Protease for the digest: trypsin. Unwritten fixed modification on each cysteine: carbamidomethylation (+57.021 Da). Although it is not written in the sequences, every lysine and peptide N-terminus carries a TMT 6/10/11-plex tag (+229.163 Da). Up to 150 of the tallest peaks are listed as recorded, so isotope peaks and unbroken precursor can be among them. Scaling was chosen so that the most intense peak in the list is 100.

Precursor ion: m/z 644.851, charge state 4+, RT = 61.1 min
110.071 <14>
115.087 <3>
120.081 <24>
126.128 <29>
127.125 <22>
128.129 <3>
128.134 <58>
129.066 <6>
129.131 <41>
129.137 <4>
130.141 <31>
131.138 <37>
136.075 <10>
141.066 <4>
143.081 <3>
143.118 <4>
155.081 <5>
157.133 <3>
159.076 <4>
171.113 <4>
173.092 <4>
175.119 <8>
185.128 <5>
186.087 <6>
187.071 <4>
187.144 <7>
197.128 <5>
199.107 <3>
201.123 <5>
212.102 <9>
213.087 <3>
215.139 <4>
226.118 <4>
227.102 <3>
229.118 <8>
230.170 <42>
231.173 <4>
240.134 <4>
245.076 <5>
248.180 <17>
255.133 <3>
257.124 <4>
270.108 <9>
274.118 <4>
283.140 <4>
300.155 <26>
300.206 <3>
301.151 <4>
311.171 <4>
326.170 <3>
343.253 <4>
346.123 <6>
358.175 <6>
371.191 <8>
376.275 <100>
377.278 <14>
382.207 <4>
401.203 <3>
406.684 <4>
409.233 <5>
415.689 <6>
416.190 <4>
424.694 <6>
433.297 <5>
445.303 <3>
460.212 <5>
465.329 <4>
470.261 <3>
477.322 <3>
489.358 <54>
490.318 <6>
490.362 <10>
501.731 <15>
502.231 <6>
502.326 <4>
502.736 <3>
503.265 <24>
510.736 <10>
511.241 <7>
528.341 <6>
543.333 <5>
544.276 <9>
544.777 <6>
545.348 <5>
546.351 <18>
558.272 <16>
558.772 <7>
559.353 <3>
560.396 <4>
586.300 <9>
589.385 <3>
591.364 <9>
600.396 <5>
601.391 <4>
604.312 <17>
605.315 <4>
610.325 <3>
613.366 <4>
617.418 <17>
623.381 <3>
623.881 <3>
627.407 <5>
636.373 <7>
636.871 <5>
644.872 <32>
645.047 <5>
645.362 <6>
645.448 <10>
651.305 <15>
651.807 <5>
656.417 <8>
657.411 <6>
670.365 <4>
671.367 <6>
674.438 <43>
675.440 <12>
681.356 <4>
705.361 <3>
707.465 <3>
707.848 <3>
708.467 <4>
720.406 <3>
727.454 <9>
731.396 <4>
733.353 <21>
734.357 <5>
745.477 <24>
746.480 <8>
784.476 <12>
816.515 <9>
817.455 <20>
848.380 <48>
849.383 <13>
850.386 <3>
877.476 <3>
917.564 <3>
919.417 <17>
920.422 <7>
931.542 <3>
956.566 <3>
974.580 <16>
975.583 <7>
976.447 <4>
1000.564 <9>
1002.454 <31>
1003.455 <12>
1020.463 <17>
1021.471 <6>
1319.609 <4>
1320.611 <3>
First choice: SGETEDATIADLAVGTAAGQIK
Posterior probability: 99%
Modifications: only the fixed ones
Calculated mass: 2575.3747 Da
Intensity explained: 64%
Bond coverage: 15 of 21
Precursor neutral mass: 2575.375 Da
Residues whose order the peaks leave open: S1-E3, I9-D11, L12-V14
Interpreted peaks:
m/z 115.087: internal AA-CO
m/z 126.128: tag reporter
m/z 127.125: tag reporter
m/z 128.129: tag reporter
m/z 128.134: tag reporter
m/z 129.066: internal AG
m/z 129.131: tag reporter
m/z 129.137: tag reporter
m/z 130.141: tag reporter
m/z 131.138: tag reporter
m/z 141.066: internal GT-H2O
m/z 143.081: internal AA
m/z 143.118: internal AV-CO
m/z 155.081: internal AT-H2O
m/z 157.133: internal IA-CO
m/z 159.076: internal GT
m/z 171.113: internal AV
m/z 173.092: internal AT
m/z 185.128: internal IA
m/z 186.087: internal GQ
m/z 187.071: internal GE
m/z 187.144: internal TI-CO
m/z 197.128: internal TI-H2O
m/z 201.123: internal DL-CO
m/z 215.139: internal TI
m/z 229.118: internal DL
m/z 230.170: whole tag
m/z 231.173: whole tag iso1
m/z 245.076: internal ED
m/z 257.124: internal AGQ
m/z 300.155: internal IAD
m/z 301.151: internal GTAA
m/z 346.123: internal TED
m/z 371.191: internal ADLA
m/z 376.275: y(1)
m/z 377.278: y(1) iso1
m/z 401.203: internal DATI
m/z 489.358: y(2)
m/z 490.362: y(2) iso1
m/z 503.265: b(3)
m/z 586.300: b(4)-H2O
m/z 600.396: y(3)-NH3
m/z 604.312: b(4)
m/z 605.315: b(4) iso1
m/z 617.418: y(3)
m/z 657.411: y(4)-NH3
m/z 674.438: y(4)
m/z 675.440: y(4) iso1
m/z 705.361: a(5)
m/z 733.353: b(5)
m/z 734.357: b(5) iso1
m/z 745.477: y(5)
m/z 746.480: y(5) iso1
m/z 816.515: y(6)
m/z 848.380: b(6)
m/z 849.383: b(6) iso1
m/z 850.386: b(6) iso2
m/z 917.564: y(7)
m/z 919.417: b(7)
m/z 920.422: b(7) iso1
m/z 956.566: y(8)-H2O
m/z 974.580: y(8)
m/z 975.583: y(8) iso1
m/z 1002.454: b(8)-H2O
m/z 1003.455: b(8)-H2O iso1
m/z 1020.463: b(8)
m/z 1021.471: b(8) iso1
m/z 1319.609: b(11)
m/z 1320.611: b(11) iso1
Probably mixed in: IAELAGFSVPENTK/3 at m/z 645.37, with y(2) 477.322, b(3) 543.333, y(3) 591.364, b(4) 656.417, y(4) 720.406, b(5) 727.454, b(6) 784.476, y(5) 817.455, b(7) 931.542